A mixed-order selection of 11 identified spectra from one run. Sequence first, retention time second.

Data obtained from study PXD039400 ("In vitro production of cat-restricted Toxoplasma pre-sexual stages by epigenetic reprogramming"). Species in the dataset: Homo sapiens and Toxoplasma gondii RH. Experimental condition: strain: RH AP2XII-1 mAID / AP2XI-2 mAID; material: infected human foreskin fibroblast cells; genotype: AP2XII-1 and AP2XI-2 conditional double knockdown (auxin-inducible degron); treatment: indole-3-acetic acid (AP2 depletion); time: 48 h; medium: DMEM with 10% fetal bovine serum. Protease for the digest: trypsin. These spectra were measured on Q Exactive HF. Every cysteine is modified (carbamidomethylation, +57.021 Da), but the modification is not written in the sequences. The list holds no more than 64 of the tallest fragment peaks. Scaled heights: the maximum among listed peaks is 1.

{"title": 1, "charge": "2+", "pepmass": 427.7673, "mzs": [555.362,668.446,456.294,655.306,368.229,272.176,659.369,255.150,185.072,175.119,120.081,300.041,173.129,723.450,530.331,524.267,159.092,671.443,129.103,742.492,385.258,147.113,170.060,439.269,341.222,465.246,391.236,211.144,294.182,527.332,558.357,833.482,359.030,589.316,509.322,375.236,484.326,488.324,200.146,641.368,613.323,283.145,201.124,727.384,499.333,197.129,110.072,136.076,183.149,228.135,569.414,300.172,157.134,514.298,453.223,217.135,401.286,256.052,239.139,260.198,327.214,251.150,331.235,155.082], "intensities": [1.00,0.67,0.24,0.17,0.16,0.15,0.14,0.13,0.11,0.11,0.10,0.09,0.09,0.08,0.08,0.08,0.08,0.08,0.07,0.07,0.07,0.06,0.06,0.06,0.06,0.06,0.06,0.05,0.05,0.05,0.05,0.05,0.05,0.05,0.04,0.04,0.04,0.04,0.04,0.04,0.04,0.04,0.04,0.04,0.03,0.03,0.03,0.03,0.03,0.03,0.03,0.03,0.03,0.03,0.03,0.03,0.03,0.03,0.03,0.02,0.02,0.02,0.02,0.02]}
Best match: WLVAPLR (0.98)
Identified fragments: W immonium (159.092); y1 (175.119); internal-PL-CO (183.149); internal-PL (211.144); a2 (272.176); b2 (300.172); y3-NH3 (368.229); y3 (385.258); y4-NH3 (439.269); y4 (456.294); y5 (555.362); y6 (668.446)
Elution time: 121.4 minutes

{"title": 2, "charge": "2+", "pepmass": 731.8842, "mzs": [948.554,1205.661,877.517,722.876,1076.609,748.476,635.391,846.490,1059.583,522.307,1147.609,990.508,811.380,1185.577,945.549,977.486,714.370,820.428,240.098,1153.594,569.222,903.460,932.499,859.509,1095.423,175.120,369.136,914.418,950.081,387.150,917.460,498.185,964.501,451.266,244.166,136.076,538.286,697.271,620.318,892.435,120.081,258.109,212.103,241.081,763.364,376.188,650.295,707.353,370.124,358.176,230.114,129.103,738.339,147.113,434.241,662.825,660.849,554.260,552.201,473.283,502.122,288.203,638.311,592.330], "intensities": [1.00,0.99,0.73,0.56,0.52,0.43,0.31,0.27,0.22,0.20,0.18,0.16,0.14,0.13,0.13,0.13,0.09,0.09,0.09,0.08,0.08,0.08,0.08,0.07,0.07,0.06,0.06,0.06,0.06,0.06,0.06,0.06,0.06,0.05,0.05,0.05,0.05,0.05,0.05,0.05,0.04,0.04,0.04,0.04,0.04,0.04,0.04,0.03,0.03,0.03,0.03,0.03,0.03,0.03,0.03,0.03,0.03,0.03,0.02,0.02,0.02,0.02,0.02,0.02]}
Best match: QEEQAEILAYLR (0.99)
Identified fragments: Y immonium (136.076); y1 (175.120); a2 (230.114); b2-H2O (240.098); b2-NH3 (241.081); b2 (258.109); y2 (288.203); b3-H2O (369.136); b3-NH3 (370.124); b3 (387.150); y3-NH3 (434.241); y3 (451.266); b4-NH3 (498.185); y4 (522.307); b5-NH3 (569.222); y5 (635.391); b6-H2O (697.271); precursor-H2O²⁺ (722.876); y6 (748.476); y7-H2O (859.509); y7 (877.517); y8 (948.554); y9-NH3 (1059.583); y9 (1076.609); y10 (1205.661)
Elution time: 172.6 minutes

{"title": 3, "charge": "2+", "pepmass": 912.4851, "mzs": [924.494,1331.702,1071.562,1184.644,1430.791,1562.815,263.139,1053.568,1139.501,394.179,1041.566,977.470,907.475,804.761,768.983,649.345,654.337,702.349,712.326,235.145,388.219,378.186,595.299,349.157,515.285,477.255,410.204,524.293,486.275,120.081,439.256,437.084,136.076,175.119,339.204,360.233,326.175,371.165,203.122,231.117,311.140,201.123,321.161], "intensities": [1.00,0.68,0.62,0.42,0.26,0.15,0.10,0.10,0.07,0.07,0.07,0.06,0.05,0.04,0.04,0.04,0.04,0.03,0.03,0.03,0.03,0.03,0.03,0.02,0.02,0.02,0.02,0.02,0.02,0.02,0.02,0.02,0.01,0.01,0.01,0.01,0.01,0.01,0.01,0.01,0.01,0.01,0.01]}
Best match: YVMVFLFPAGIFYTR (0.99)
Identified fragments: F immonium (120.081); Y immonium (136.076); y1 (175.119); internal-VM-CO (203.122); internal-VM (231.117); a2 (235.145); b2 (263.139); internal-FY (311.140); internal-PAGI (339.204); internal-MVF (378.186); b3 (394.179); internal-VMVF (477.255); internal-PAGIF (486.275); y8-NH3 (907.475); y8 (924.494); y9 (1071.562); y10 (1184.644); y11 (1331.702); y12 (1430.791)
Elution time: 370.3 minutes

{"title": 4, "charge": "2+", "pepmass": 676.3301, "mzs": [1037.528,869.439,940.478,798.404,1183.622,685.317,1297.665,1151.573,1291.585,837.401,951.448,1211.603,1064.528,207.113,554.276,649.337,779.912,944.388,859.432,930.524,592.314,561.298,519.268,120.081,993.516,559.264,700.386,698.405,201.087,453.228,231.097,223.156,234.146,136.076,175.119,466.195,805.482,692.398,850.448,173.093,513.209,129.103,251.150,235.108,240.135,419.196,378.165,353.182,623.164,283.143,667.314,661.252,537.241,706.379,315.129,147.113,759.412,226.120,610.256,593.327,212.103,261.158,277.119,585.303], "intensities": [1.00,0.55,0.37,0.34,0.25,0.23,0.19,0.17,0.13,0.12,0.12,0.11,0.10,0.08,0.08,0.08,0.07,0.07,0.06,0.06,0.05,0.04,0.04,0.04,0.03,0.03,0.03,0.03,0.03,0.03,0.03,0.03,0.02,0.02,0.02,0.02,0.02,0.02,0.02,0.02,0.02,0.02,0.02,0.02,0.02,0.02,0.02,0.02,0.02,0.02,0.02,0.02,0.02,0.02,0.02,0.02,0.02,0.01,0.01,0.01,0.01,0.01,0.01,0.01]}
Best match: AENPAALMTFMR (0.99)
Identified fragments: F immonium (120.081); a2 (173.093); y1 (175.119); b2 (201.087); internal-NP (212.103); internal-PAA (240.135); internal-NPA (283.143); b3 (315.129); y3 (453.228); b5-NH3 (466.195); y9²⁺ (519.268); y4 (554.276); b7-H2O (649.337); y5 (685.317); y6 (798.404); y7 (869.439); y8 (940.478); y9 (1037.528); y10 (1151.573)
Elution time: 183.5 minutes

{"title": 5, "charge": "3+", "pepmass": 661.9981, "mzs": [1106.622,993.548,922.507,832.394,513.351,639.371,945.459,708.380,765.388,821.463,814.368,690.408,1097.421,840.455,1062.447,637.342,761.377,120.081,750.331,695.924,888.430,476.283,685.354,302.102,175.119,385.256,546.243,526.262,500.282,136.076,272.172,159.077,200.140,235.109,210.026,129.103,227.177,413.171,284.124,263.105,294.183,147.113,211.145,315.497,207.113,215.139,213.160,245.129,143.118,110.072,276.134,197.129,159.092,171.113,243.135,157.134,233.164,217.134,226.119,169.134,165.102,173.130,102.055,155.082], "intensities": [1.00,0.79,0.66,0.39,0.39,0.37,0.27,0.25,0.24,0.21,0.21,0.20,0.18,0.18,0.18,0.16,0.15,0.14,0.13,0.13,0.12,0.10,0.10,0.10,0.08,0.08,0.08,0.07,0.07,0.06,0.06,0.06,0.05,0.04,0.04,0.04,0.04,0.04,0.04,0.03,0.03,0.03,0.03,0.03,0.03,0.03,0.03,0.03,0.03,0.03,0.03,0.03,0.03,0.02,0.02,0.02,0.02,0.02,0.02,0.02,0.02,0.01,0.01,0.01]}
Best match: DADFQDSVLATLAHDIPR (0.99)
Identified fragments: H immonium (110.072); F immonium (120.081); a2 (159.077); y1 (175.119); internal-TL-H2O (197.129); internal-IP (211.145); internal-VL (213.160); internal-TL (215.139); internal-DF-CO (235.109); internal-DF (263.105); y2 (272.172); internal-FQ (276.134); b3 (302.102); y3 (385.256); y4 (500.282); y5 (637.342); y6 (708.380); y7 (821.463); y8 (922.507); y9 (993.548); y10 (1106.622)
Elution time: 290.3 minutes

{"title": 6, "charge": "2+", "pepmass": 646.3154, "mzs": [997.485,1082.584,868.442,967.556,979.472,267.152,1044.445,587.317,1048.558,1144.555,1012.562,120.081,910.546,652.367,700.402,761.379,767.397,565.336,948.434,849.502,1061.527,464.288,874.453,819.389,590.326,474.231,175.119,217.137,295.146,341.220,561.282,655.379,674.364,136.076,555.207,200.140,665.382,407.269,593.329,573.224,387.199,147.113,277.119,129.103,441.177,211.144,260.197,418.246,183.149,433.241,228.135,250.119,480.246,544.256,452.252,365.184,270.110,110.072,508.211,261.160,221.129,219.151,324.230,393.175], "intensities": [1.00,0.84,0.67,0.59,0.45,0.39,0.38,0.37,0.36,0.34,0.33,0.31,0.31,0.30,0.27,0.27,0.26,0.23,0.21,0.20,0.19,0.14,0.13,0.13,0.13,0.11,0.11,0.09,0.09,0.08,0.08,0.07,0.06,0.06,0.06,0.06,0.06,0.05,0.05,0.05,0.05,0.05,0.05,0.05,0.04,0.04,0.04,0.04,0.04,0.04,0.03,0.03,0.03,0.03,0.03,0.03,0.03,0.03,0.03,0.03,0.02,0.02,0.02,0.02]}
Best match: FFETDSTGFLK (0.99)
Identified fragments: F immonium (120.081); y1-H2O (129.103); y1 (147.113); y2 (260.197); internal-FL (261.160); a2 (267.152); internal-FE (277.119); b2 (295.146); internal-STGF (393.175); y3 (407.269); y4 (464.288); y5 (565.336); y6 (652.367); y7 (767.397); y8 (868.442); y9-H2O (979.472); y9 (997.485); y10 (1144.555)
Likely interfering peptide: LPDGPLILSPDR, charge 2, m/z 646.87; its peaks: y1 (175.119); b2 (211.144); y3 (387.199); y4 (474.231); b5 (480.246); y5 (587.317); b6 (593.329); y6 (700.402); y9 (967.556); y10 (1082.584)
Elution time: 127.6 minutes

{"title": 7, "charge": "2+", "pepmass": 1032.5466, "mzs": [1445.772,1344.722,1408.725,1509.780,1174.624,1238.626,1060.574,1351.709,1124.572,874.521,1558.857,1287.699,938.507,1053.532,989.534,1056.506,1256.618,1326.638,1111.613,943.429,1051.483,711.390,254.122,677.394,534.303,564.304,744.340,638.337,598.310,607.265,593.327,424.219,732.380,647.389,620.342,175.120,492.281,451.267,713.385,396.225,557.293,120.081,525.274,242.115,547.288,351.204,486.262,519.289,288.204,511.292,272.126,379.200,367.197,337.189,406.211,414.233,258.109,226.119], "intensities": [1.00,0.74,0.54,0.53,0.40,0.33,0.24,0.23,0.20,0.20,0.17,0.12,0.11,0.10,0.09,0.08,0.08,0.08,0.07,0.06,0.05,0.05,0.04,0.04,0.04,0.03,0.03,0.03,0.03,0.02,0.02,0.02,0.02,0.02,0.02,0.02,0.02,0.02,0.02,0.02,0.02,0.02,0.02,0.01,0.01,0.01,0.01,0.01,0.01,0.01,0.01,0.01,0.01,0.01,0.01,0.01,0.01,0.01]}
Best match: LGPSSLTGLNADNILM(ox)YIR (0.99)
Identified fragments: y1 (175.120); internal-GPS (242.115); internal-PSS (272.126); y2 (288.204); b4-H2O (337.189); b5-H2O (424.219); y3 (451.267); y4-CH4SO (534.303); y4 (598.310); y5-CH4SO (647.389); y5 (711.390); b8 (713.385); y7-CH4SO (874.521); y7 (938.507); y8 (1053.532); y9 (1124.572); y10-CH4SO (1174.624); y10 (1238.626); y11 (1351.709); y12 (1408.725); y13-CH4SO (1445.772); y13 (1509.780); y14-CH4SO (1558.857)
Elution time: 293.7 minutes

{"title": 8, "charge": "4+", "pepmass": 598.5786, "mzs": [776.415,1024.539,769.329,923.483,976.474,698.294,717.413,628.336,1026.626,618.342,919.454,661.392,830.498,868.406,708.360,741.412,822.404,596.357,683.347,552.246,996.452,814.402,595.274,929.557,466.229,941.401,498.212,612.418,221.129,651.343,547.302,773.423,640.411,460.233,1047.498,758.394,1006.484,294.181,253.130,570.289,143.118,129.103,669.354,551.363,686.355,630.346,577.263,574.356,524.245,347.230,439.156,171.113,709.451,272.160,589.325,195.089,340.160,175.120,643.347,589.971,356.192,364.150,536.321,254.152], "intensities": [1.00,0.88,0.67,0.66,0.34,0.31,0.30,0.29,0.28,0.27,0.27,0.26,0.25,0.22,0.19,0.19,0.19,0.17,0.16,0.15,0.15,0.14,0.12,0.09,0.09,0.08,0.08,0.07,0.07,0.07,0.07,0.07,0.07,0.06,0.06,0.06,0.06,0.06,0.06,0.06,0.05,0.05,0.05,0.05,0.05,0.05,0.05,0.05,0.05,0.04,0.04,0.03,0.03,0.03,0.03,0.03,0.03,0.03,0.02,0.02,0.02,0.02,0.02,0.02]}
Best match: GHEDLPEYKPAKPVLVACVLR (0.99)
Identified fragments: y1 (175.120); b2 (195.089); b4 (439.156); y4 (547.302); b5 (552.246); y5 (618.342); b12²⁺ (683.347); y6 (717.413); y7 (830.498); y8 (929.557); b8 (941.401); y9 (1026.626)
Likely interfering peptide: GITFDSGGISIK, charge 2, m/z 597.82; its peaks: b2 (171.113); b3 (272.160); y3 (347.230); y6 (574.356); y7 (661.392); y8 (776.415); y9 (923.483); y10 (1024.539)
Elution time: 124.3 minutes

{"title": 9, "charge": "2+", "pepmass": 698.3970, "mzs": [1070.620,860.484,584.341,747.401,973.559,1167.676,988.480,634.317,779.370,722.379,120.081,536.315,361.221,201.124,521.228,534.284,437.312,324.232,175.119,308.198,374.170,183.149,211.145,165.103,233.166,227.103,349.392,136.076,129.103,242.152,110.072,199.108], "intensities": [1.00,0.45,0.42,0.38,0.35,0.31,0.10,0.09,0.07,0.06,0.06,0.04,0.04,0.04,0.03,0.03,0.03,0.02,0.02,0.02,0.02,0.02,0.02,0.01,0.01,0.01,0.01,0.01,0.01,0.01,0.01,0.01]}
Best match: DIPPLLLLWCR (0.99)
Identified fragments: y1 (175.119); internal-IP-CO (183.149); a2 (201.124); internal-IP (211.145); internal-IPP (308.198); internal-PLL (324.232); internal-PLLL (437.312); y3 (521.228); b5 (536.315); y9²⁺ (584.341); y4 (634.317); y5 (747.401); y6 (860.484); y7 (973.559); y8 (1070.620); y9 (1167.676)
Elution time: 336.9 minutes

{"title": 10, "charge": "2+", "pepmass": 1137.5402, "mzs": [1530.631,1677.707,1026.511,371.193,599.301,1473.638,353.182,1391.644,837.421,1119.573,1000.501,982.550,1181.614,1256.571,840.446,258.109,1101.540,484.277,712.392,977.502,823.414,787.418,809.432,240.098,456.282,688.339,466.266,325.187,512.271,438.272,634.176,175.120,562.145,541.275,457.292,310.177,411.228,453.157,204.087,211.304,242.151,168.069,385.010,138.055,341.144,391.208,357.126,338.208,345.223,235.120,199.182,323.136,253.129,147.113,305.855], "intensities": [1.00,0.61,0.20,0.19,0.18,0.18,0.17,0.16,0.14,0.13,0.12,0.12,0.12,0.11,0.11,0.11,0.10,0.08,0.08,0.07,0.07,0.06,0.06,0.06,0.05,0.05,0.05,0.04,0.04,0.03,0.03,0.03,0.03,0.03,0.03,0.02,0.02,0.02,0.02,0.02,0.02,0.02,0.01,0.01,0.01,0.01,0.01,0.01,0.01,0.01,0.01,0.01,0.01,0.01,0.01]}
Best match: EQLILFGGCDDGEQLSTTYK (0.99)
Identified fragments: y1 (147.113); b2-H2O (240.098); internal-QL (242.151); b2 (258.109); y2 (310.177); b3-H2O (353.182); b3 (371.193); y3 (411.228); a4 (456.282); b4-H2O (466.266); b4 (484.277); y4 (512.271); y5 (599.301); y6 (712.392); y7-NH3 (823.414); y7 (840.446); b9-H2O (1000.501); y9 (1026.511); y11 (1256.571); y14 (1530.631); y15 (1677.707)
Elution time: 175.0 minutes

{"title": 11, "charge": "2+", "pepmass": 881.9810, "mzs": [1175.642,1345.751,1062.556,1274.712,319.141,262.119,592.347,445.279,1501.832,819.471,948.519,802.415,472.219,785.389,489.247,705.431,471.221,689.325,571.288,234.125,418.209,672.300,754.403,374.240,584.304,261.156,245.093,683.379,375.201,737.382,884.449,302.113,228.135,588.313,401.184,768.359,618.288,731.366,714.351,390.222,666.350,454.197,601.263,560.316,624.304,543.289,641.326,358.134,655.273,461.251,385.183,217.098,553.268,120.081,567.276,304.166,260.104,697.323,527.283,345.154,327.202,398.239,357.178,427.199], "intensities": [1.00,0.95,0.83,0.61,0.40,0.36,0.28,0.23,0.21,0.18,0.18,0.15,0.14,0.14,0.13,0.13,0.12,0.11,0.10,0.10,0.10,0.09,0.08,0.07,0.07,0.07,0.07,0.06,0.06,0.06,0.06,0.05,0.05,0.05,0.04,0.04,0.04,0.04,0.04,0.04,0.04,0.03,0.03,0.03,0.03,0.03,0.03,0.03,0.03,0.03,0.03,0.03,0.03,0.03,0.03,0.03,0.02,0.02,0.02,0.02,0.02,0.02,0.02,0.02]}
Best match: NFGVAVINENLFALNK (0.99)
Identified fragments: F immonium (120.081); internal-IN (228.135); a2 (234.125); b2-NH3 (245.093); y2 (261.156); b2 (262.119); b3-NH3 (302.113); internal-FGV (304.166); b3 (319.141); internal-VIN (327.202); internal-INE (357.178); internal-NEN (358.134); y3 (374.240); internal-NLF (375.201); internal-AVIN (398.239); b4-NH3 (401.184); b4 (418.209); y4 (445.279); a5 (461.251); internal-INEN (471.221); b5-NH3 (472.219); b5 (489.247); a6 (560.316); b6-NH3 (571.288); b6 (588.313); y5 (592.347); y6 (705.431); y7 (819.471); y8 (948.519); y9 (1062.556); y10 (1175.642); y11 (1274.712); y12 (1345.751); y14 (1501.832)
Elution time: 245.7 minutes